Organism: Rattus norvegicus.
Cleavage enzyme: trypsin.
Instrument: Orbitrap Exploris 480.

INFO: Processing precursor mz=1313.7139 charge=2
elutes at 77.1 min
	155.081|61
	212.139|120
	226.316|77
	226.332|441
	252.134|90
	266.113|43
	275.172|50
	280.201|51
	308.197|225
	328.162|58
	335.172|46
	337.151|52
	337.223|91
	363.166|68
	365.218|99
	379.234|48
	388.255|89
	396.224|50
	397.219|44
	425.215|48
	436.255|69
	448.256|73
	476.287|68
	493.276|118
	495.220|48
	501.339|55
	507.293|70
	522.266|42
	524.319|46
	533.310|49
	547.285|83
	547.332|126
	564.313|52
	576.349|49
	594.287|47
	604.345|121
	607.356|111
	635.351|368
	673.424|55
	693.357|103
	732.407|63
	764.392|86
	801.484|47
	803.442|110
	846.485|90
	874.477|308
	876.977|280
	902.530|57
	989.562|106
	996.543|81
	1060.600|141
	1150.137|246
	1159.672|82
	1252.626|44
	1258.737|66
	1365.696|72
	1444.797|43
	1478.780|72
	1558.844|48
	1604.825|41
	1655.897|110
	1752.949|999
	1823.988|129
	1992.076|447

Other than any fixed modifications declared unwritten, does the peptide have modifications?
None to report.

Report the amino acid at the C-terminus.
Residue: lysine (K).

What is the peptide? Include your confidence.
AAQGPPLPAAPPNADVVASTQTALLQK
Est. probability: 99%
Other candidates: none

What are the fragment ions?
275.172 y2; 388.255 y3; 501.339 y4; 673.424 y6; 801.484 y7; 902.530 y8; 989.562 y9; 1060.600 y10; 1159.672 y11; 1258.737 y12; 1444.797 y14; 1558.844 y15; 1655.897 y16; 1752.949 y17; 876.977 y17++; 1823.988 y18; 1992.076 y20; 996.543 y20++; 1150.137 y23++; 328.162 b4; 425.215 b5; 522.266 b6; 635.351 b7; 732.407 b8; 803.442 b9; 874.477 b10; 397.219 a5; 607.356 a7; 846.485 a10; 155.081 internal GP; 252.134 internal GPP; 308.197 internal PPL; 365.218 internal GPPL; 379.234 internal PLPA; 476.287 internal PPLPA; 495.220 internal PPNAD; 594.287 internal PPNADV

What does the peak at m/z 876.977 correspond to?
The peak at m/z 876.977 belongs to y17++, i.e. the last 17 residues (PPNADVVASTQTALLQK), charge 2+.